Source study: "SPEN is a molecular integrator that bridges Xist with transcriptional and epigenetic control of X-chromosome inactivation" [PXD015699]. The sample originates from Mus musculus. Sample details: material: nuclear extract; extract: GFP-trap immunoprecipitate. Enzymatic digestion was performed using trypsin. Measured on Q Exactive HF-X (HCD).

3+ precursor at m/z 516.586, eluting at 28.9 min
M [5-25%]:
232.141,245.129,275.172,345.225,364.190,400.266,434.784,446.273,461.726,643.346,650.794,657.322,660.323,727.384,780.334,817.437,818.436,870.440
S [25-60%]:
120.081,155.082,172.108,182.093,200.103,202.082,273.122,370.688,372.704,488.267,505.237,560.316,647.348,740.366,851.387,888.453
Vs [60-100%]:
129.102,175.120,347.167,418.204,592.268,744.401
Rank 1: NSSNTGVGSPSNTIGR
Certainty: near certain, 99%
Could also be: -
Formula: C60H102N22O26
Monoisotopic mass: 1546.7336 Da
Cleavages seen: 9 of 15
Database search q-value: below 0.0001
Source protein: CLIP-associating protein 1 (Clasp1, Q80TV8)
Neutral mass: 1546.736 Da
Order taken from the database: N1-S2, S3-V7, G8-S9
Explained peaks:
175.120 → y1
232.141 → y2
345.225 → y3
446.273 → y4
560.316 → y5
647.348 → y6
744.401 → y7
372.704 → y7(2+)
888.453 → y9
202.082 → b2
364.190 → y7-NH3(2+)
870.440 → y9-H2O
273.122 → internal NTG